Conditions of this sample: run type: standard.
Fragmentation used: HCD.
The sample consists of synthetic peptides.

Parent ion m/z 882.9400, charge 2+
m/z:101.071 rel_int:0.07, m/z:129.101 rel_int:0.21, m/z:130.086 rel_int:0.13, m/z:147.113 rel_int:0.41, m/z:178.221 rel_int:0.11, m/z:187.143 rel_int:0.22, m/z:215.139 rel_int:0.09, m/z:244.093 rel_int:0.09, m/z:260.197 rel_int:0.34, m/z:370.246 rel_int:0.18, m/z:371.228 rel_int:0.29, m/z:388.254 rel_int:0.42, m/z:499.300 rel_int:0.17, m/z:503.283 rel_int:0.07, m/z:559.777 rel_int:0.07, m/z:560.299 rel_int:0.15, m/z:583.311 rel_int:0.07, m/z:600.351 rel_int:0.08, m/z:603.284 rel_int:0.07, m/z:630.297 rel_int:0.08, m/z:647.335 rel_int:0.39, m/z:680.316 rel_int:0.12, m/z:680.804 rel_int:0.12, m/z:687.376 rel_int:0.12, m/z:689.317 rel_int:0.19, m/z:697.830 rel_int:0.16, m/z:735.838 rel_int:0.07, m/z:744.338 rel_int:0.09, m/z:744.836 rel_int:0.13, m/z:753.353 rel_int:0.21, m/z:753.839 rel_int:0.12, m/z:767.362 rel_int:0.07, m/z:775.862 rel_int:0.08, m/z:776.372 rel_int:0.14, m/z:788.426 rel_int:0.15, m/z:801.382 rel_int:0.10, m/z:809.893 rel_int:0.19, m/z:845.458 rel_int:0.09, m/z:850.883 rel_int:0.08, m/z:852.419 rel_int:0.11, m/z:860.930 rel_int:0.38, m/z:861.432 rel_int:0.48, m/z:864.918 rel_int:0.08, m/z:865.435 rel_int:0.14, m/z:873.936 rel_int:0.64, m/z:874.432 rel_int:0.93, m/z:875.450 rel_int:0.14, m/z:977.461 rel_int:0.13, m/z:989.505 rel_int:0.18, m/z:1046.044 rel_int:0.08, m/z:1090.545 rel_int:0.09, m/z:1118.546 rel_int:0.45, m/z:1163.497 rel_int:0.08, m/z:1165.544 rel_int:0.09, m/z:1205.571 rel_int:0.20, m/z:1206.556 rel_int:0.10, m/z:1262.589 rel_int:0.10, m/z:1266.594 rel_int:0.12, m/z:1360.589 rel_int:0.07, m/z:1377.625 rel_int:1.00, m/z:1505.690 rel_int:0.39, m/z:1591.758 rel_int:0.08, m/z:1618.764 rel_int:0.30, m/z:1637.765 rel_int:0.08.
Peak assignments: y1 (147.113), y2 (260.197), y3 (388.254), y4 (503.283), y5 (560.299), y6 (647.335), y7 (776.372), y9 (977.461), y11 (1165.544), y12 (1266.594), y14^2 (775.862), b2 (215.139), b4 (499.300), b5 (600.351), b6 (687.376), b7 (788.426), b8 (875.450), b9 (989.505), b10 (1118.546), b10^2 (559.777), b11 (1205.571), b11^2 (603.284), b12 (1262.589), b13 (1377.625), b13^2 (689.317), b14 (1505.690), b14^2 (753.353), b15 (1618.764), b15^2 (809.893), y1-18 (129.101), y1-17 (130.086), y3-18 (370.246), y3-17 (371.228), y6-17 (630.297), y14-17^2 (767.362), b5-17 (583.311), b13-17 (1360.589), b13-18^2 (680.316), b13-17^2 (680.804), b14-18^2 (744.338), b14-17^2 (744.836), b15-17^2 (801.382), a2 (187.143), a10 (1090.545), parent-18^2 (873.936), parent-17^2 (874.432), int. NE (244.093), imm(Q) (101.071)
Peptide: TLQRTSTSNESGDQLK (prob. 0.99)
Molecular formula: C70H121N23O30
Calculated monoisotopic mass: 1763.8650 Da
Precursor error: +0.3 ppm
Explained intensity: 82%
Cleavages seen: 13 of 15
Measured neutral mass: 1763.865 Da
Order taken from the database: T1-L2, Q3-R4